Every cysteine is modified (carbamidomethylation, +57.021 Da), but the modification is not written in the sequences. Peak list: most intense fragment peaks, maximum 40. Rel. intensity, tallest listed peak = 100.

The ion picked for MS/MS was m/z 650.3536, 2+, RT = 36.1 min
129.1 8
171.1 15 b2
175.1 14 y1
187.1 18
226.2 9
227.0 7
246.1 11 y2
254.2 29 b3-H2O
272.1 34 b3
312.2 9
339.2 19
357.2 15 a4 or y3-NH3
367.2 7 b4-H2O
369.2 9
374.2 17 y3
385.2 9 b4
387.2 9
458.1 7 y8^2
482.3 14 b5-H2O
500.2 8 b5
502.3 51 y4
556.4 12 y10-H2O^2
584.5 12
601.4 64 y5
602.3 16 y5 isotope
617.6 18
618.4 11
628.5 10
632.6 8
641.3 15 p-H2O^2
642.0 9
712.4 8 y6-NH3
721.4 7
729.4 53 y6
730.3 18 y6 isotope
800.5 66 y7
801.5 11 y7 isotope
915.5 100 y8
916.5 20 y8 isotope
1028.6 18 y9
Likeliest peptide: IGTLDAQVQQAR (0.99)
Modified residues: none
Chemical formula: C54H94N18O19
Error: -1.2 ppm
Bond coverage: 10 of 11
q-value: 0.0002
Protein match: HlyD family secretion protein (N4G62_05415, A0ABU5LNE6)
Neutral mass: 1298.693 Da
Order not shown by the fragments: I1-G2

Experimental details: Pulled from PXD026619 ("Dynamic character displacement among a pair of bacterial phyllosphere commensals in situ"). Species listed for the study: Rhizobium sp. Leaf68 and Sphingomonas sp. Leaf257. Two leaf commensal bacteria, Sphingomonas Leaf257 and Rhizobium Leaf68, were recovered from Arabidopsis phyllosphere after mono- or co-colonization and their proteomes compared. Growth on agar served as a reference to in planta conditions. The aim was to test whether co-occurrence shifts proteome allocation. Digestion was done with trypsin. Note that the data were acquired on Orbitrap Fusion with HCD fragmentation. Fragment m/z values are accurate only to about 0.5.